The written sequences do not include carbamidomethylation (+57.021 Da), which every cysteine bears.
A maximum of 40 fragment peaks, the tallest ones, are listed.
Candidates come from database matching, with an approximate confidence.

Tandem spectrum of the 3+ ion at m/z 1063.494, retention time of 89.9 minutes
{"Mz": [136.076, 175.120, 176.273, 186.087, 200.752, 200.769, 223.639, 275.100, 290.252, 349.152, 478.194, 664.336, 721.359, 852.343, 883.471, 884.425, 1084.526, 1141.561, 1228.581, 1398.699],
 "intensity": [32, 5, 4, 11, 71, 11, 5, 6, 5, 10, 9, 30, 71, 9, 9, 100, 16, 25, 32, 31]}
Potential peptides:
* EYGQPGGYGGSGPYGSYLGLSGSIYGPGTAYR: 90%
Explained intensity: 79%; Backbone bonds with an ion: 10 of 31; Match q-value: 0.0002; Source protein: Prisilkin-39 isoform X1 (LOC552190, A0A7M7GV23); Residues: 65-96; Species: Apis mellifera; Order taken from the database: E1-Q4, P5-Y8, G9-L18, G19-L20, S23-I24, P27-Y31
Peak identities:
136.076 imm(Y)
175.120 y_1+
186.087 internal-GQ
275.100 b_2-H2O+
349.152 internal-YGQ
478.194 b_4+
664.336 y_6+
721.359 y_7+
852.343 b_8+
884.425 y_8+
1084.526 y_10+
1141.561 y_11+
1228.581 y_12+
1398.699 y_14+

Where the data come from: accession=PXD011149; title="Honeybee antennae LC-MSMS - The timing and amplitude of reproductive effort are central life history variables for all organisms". Source species: Apis mellifera. Proteins were digested with trypsin. The instrument in this experiment was Q Exactive.